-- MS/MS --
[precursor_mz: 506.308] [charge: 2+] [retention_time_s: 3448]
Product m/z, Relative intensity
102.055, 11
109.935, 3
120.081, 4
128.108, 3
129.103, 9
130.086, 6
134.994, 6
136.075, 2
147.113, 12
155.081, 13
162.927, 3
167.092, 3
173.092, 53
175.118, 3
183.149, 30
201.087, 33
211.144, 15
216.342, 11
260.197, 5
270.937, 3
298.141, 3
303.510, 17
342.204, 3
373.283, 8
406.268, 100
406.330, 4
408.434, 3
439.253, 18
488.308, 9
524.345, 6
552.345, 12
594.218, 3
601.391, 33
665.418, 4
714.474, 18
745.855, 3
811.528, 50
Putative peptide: AEPILEVLK
Conf.: 0.99
Runners-up: none close
Elemental formula: C47H82N10O14; Calculated mass: 1010.6012 Da; Intensity explained: 75%; Neutral mass: 1010.601 Da; Residues the ladder does not order: A1-E2, E6-V7
Peaks accounted for:
| m/z | ion |
|---|---|
| 102.055 | immonium E |
| 129.103 | y1-H2O |
| 130.086 | y1-NH3 |
| 147.113 | y1 |
| 173.092 | a2 |
| 183.149 | int. PI-CO |
| 201.087 | b2 |
| 211.144 | int. PI |
| 260.197 | y2 |
| 298.141 | b3 |
| 342.204 | int. LEV |
| 406.268 | y7^2 |
| 488.308 | y4 |
| 601.391 | y5 |
| 714.474 | y6 |
| 811.528 | y7 |

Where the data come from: The sample was sourced from Cohnella sp. Culture supernatants in LDS buffer, short NuPAGE run, in-gel trypsin digestion; nanoLC C18 110 min gradient on Q Exactive HF-X, positive DDA HCD; MaxQuant LFQ. Sample details: strain: 56 VKM B-36720; genome: JAZDQE000000000; material: culture supernatant (secretome); extract: in-gel tryptic digest. Proteins were subjected to digestion with trypsin. Acquired with HCD fragmentation.